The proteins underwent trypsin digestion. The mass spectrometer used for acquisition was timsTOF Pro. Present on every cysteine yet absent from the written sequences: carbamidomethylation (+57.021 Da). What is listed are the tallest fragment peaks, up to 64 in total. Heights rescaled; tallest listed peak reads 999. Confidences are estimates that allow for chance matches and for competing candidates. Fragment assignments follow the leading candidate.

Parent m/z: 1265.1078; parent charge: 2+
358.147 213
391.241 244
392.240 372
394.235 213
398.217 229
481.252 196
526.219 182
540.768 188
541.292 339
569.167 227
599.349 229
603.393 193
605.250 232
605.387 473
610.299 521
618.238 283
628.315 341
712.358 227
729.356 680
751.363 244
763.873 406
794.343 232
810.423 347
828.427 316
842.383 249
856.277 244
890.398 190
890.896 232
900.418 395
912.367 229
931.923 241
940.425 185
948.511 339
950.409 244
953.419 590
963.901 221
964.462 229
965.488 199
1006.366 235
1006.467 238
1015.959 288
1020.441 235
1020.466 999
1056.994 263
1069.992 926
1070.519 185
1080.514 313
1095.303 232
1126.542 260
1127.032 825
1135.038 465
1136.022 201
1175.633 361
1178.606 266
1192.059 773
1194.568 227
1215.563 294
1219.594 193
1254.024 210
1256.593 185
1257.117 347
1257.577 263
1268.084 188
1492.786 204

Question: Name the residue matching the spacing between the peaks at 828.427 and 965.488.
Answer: Measured gap 137.061 versus residue mass 137.059: a match to histidine (H).

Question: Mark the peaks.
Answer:
391.24,y3
603.39,y5
948.51,y8
1175.63,y10
1135.04,y20++
398.22,b3
628.32,b5
729.36,b6
828.43,b7
965.49,b8
1080.51,b9
1020.47,b18++
1069.99,b19++
1126.54,b20++
1192.06,b21++
481.25,b4-H2O
610.30,b5-H2O
810.42,b7-H2O
890.40,b16-H2O++
890.90,b16-NH3++
1256.59,p-NH3++

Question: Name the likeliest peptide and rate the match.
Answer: IFHTETVHDCGGNITDELVIMK
Estimated confidence: high, 99%
Lower-ranked matches: n/a

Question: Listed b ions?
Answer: b3, b5, b6, b7, b8, b9, b18, b19, b20 and b21.

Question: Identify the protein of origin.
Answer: Uncharacterized protein (XAT740_LOCUS53396, A0A816DUB4, Adineta ricciae), residues 245 to 266 (shared; other genes: 2).

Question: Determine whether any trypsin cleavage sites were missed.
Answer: It has none.

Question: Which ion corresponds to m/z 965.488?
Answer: At m/z 965.488: b8, corresponding to the first 8 residues (IFHTETVH), charge 1+.